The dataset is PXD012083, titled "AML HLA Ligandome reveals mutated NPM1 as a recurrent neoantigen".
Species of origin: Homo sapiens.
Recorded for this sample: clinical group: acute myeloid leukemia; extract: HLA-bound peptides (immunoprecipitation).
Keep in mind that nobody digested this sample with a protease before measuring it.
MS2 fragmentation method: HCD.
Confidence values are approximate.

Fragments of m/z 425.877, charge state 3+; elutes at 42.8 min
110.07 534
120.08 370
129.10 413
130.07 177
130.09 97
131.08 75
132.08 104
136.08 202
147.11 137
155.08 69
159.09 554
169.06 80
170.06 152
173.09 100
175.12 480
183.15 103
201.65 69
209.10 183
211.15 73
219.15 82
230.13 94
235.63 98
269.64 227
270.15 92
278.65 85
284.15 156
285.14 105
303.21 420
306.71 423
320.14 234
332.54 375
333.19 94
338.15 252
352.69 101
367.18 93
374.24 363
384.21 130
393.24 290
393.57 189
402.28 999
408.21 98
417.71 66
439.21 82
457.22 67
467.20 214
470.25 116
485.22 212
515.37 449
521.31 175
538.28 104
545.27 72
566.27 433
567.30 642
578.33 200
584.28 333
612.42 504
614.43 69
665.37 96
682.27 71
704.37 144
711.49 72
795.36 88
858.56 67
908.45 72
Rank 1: WAWQHPHASR, very strong, 99%
Mods: none; Elemental formula: C59H78N20O13; Calculated mass: 1274.6057 Da; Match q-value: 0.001; From protein: Structure-specific endonuclease subunit SLX1 (SLX1A, Q9BQ83); Residues: 83-92; Taxon: Homo sapiens; Observed mass: 1274.609 Da; Residues whose order the peaks leave open: A2-Q4, A8-S9
Assignments: 175.12: y1; 333.19: y3; 470.25: y4; 235.63: y4^2; 567.30: y5; 284.15: y5^2; 704.37: y6; 352.69: y6^2; 545.27: y9^2; 230.13: a2; 110.07: Imm-H; 159.09: Imm-W